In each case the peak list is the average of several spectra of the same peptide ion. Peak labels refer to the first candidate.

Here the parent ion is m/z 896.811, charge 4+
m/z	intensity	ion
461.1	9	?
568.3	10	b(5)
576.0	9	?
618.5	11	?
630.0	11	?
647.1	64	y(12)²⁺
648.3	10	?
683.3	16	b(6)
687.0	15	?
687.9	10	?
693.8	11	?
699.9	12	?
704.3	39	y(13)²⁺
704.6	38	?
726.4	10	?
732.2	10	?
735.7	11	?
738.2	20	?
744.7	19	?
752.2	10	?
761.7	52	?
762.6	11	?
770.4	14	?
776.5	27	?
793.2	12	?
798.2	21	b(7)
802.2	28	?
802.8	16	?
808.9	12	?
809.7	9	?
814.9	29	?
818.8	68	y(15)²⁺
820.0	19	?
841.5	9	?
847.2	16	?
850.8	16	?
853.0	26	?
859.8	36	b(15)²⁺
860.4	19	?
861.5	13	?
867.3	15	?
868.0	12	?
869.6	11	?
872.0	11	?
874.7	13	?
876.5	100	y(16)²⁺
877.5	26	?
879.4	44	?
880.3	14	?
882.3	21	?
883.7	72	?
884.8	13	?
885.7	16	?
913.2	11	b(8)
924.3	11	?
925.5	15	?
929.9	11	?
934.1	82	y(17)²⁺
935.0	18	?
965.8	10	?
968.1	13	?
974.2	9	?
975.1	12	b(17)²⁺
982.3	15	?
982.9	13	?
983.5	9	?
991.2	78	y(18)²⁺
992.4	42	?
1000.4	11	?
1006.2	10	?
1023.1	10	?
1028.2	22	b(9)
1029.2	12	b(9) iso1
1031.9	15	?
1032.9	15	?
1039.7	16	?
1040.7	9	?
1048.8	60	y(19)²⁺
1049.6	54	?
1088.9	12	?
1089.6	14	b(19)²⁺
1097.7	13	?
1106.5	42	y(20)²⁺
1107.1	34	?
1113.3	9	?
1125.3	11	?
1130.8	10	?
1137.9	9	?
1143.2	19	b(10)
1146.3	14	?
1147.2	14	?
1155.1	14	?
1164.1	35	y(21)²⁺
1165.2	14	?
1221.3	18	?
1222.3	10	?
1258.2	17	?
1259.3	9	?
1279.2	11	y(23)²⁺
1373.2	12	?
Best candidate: GHEDEDDDDDDDDDDDDDNDGGSTENVHQAHR, firm, 99%
Elemental formula: C133H186N44O74 | Monoisotopic mass: 3583.2144 Da | Explained intensity: 36% | Bond coverage: 15 of 31 | Stretches of unproven order: G1-E5, D18-N19, G21-R32

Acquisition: Sample organism: Rattus norvegicus. The technique used to fragment the peptides was CID. Fragment m/z values are accurate only to about 0.5.